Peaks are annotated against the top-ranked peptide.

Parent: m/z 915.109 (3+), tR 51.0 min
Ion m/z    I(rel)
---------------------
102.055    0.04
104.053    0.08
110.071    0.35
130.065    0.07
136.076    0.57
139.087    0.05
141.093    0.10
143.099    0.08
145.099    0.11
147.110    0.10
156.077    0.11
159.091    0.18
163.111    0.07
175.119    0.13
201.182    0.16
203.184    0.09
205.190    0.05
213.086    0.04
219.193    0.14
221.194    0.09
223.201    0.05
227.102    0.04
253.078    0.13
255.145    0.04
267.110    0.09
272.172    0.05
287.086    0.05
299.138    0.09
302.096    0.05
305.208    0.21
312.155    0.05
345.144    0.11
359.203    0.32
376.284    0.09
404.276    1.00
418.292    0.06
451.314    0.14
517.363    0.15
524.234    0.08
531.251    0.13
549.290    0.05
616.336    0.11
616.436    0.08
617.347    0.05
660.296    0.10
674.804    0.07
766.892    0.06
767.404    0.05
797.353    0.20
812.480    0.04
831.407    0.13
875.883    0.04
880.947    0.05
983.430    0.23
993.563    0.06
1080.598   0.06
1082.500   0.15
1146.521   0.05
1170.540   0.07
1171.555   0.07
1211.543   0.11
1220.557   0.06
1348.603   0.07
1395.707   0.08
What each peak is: 404.276 [b1] | 110.071 [imm. H] | 359.203 [y3] | 983.430 [y8] | 797.353 [y7] | 159.091 [imm. W] | 1082.500 [y9] | 517.363 [b2] | 831.407 [b11^2+] | 531.251 [y5] | 175.119 [y1] | 1211.543 [y10] | 660.296 [y6] | 267.110 [int EH] | 376.284 [a1] | 616.436 [b3] | 1395.707 [b9] | 674.804 [y11^2+] | 1348.603 [y11] | 766.892 [b10^2+] | 993.563 [b6] | 1080.598 [b7] | 272.172 [y2] | 880.947 [b12^2+] | 302.096 [int EGD] | 102.055 [imm. E] | 255.145 [y2-17] | 875.883 [y14^2+]
Sequence: [iTRAQ8plex]-VIVFDDSWEHEVWHEGDSPR (very strong, 99%)
Molecular formula: C117[13C]7H175N32[15N]O38 | Theoretical neutral mass: 2742.2981 Da | Intensity explained: 54% | Bonds covered: 15 of 19 | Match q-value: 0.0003 | Measured neutral mass: 2742.305 Da | Residues whose order the peaks leave open: F4-D6, W8-E9, G16-D17

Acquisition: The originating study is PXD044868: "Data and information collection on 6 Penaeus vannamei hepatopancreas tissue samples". The sample was obtained from Penaeus vannamei. Conditions of this sample: material: hepatopancreas; treatment: white spot syndrome virus infection; time: 12 h post infection. Protein digestion was performed with trypsin. Which instrument? Q Exactive HF.